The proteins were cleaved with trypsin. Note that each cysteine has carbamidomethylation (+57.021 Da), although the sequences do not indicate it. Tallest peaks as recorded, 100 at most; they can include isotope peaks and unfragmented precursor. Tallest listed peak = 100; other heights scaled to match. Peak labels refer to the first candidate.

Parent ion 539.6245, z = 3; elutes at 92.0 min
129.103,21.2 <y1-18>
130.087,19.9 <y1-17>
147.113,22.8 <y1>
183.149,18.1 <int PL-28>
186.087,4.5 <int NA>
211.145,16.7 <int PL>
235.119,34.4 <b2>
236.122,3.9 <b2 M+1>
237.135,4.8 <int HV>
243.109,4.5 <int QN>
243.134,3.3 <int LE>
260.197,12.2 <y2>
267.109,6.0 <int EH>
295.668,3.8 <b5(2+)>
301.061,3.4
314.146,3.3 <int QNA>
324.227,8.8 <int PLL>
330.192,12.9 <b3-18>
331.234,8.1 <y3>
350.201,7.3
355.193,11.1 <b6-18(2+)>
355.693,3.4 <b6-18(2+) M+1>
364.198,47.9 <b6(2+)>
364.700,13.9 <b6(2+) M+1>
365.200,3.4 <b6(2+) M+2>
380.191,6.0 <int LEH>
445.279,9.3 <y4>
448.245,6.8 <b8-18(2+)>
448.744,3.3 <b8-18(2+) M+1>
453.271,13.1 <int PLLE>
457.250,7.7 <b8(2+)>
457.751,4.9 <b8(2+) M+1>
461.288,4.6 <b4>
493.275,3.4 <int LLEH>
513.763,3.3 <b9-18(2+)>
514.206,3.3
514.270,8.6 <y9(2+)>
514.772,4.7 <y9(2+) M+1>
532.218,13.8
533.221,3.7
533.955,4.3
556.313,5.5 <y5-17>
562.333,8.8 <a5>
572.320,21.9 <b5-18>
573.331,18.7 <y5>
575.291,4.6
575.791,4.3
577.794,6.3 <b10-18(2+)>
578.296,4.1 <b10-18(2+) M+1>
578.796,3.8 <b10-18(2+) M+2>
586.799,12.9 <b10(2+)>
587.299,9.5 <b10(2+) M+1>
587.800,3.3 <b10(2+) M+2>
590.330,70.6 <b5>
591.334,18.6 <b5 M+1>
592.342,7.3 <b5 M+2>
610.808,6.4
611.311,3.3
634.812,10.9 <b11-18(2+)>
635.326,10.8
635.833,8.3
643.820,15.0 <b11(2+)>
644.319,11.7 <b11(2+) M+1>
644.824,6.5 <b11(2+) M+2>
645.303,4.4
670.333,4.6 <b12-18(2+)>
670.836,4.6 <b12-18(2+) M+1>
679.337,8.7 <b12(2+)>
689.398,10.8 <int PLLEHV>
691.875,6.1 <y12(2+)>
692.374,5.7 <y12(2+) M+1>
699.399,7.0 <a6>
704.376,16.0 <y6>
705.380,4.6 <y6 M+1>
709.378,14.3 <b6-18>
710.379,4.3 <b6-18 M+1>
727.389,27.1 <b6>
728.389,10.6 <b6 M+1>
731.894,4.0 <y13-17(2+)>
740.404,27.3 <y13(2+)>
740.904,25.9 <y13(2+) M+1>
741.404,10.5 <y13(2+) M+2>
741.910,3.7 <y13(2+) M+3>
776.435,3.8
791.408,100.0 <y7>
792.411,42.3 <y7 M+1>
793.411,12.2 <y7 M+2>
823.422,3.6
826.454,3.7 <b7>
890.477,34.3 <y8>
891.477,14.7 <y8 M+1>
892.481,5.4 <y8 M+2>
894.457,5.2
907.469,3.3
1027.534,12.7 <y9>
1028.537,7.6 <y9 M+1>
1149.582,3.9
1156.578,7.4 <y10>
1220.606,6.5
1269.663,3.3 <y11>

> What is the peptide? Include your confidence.
1. HPLLEHVSMQNALK, high, 99%

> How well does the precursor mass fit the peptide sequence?
From the calculated m/z, 539.6241, an error of +0.8 ppm follows.

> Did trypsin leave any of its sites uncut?
No site was missed.

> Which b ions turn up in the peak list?
b2, b4, b5, b6, b7, b8, b10, b11 and b12.

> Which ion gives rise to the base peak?
You are looking at y7 at m/z 791.408, which corresponds to the last 7 residues (SMQNALK), charge 1+.